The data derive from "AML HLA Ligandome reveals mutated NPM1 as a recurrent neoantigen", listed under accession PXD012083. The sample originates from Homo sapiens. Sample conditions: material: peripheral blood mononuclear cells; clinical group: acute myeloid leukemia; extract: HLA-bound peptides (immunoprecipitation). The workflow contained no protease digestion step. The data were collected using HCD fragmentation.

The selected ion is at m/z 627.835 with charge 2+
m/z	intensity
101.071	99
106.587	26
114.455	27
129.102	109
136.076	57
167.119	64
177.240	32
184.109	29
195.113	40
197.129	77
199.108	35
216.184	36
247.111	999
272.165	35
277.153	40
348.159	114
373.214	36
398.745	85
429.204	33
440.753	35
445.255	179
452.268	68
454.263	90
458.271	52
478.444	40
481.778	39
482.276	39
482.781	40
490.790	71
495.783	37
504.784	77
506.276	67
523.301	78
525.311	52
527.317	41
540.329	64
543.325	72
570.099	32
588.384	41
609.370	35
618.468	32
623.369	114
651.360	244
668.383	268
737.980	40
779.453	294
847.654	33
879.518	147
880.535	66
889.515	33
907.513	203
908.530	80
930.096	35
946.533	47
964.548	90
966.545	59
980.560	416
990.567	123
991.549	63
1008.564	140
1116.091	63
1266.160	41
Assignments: 101.071 = imm. Q, 197.129 = a2, 199.108 = internal TP, 247.111 = y2, 348.159 = y3, 445.255 = b8-18^2, 452.268 = b4, 454.263 = b8^2, 495.783 = b9-18^2, 504.784 = b9^2, 506.276 = b5-17, 523.301 = b5, 651.360 = b6, 779.453 = b7, 879.518 = a8, 907.513 = b8, 1008.564 = b9
Top candidate: (-17.03)-QLARAQKQTPM (99%)
Modifications: cyclisation to pyroglutamate on the N-terminus
Chemical formula: C53H91N17O16S
Intensity explained: 50%
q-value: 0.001
Protein match: Heterochromatin protein 1-binding protein 3 (HP1BP3, Q5SSJ5)
Protein positions: 143-153
Taxon: Homo sapiens
Neutral mass: 1253.655 Da